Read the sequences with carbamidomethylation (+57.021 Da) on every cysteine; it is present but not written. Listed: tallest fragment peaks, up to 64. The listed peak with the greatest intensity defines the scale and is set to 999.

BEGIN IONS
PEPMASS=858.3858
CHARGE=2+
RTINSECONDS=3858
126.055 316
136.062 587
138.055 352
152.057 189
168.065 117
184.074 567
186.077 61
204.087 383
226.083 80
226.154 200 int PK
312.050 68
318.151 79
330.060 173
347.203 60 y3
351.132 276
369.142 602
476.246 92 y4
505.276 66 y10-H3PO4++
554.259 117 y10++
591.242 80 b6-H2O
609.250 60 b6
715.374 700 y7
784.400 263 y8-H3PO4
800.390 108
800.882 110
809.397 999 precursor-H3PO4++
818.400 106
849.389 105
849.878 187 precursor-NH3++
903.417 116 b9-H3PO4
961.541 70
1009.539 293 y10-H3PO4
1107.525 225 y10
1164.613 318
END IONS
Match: FGSETSPKS(+79.97)PAAEATR
Probability correct: 0.90
Alternative assignments: none
Modified residues: phosphorylation on S9; Theoretical neutral mass: 1714.7563 Da; Mass error: +0.4 ppm; Explained intensity: 43%; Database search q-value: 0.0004; Species: Caenorhabditis elegans; Precursor neutral mass: 1714.757 Da; Stretches of unproven order: F1-S6, P7-S9, P10-A12, A14-R16

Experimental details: This sample is of Caenorhabditis elegans origin. Young adult worms sonicated in PTS buffer; biotinylated proteins enriched on streptavidin agarose; reduced, alkylated, trypsin digested, detergent removed, C18 desalted. The sample: material: whole animals, neuronal proteins labelled by TurboID; genotype: pkc-1(nj3) loss of function; pan-neuronal TurboID; time: young adult; extract: streptavidin-enriched proteins, phosphopeptides. The digestion used trypsin. Setup: Q Exactive HF, HCD.